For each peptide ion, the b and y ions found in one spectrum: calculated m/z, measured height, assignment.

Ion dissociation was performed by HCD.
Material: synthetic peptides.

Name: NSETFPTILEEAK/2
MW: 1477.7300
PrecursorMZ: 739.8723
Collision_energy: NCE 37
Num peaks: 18
147.113 13 y1
202.082 90 b2
218.150 29 y2
331.125 43 b3
347.193 23 y3
432.173 13 b4
450.755 13 y8^2+
476.235 40 y4
524.290 5 y9^2+
579.241 1 b5
589.319 53 y5
639.335 2 y11^2+
702.403 21 y6
803.451 16 y7
900.504 100 y8
1047.572 18 y9
1148.620 13 y10
1277.662 3 y11

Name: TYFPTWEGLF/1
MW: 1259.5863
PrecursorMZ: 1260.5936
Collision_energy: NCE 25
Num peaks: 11
265.118 12 b2
412.187 6 b3
509.239 6 b4
610.287 6 b5
651.314 14 y5
752.361 6 y6
796.366 16 b6
849.414 100 y7
925.409 19 b7
996.483 62 y8
1159.546 6 y9

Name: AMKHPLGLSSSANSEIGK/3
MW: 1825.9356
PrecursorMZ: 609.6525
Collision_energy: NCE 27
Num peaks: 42
147.113 11 y1
203.085 19 b2
204.134 44 y2
317.218 25 y3
339.691 17 b6^2+
359.690 3 y7^2+
368.202 17 b7^2+
403.206 11 y8^2+
424.744 61 b8^2+
446.261 11 y4
446.722 17 y9^2+
468.260 67 b9^2+
490.238 19 y10^2+
511.776 39 b10^2+
533.293 31 y5
546.780 11 y11^2+
555.292 28 b11^2+
565.292 6 b5
590.811 19 b12^2+
647.336 78 y6
647.832 11 b13^2+
678.376 22 b6
680.359 44 y14^2+
691.348 6 b14^2+
718.373 81 y7
735.397 25 b7
748.889 14 y15^2+
755.870 22 b15^2+
805.405 100 y8
812.412 14 b16^2+
812.936 56 y16^2+
840.922 6 b17^2+
848.481 47 b8
878.457 6 y17^2+
892.437 86 y9
935.513 19 b9
979.469 86 y10
1022.545 6 b10
1092.553 6 y11
1109.577 6 b11
1149.575 28 y12
1359.711 6 y14

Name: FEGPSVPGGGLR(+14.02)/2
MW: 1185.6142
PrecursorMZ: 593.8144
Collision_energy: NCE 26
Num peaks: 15
189.135 1 y1
277.118 11 b2
285.672 2 y6^2+
334.140 5 b3
427.248 9 y9^2+
455.759 18 y10^2+
473.283 2 y5
520.280 2 y11^2+
570.336 100 y6
617.293 10 b6
669.404 4 y7
756.436 3 y8
853.489 6 y9
910.510 22 y10
1039.553 1 y11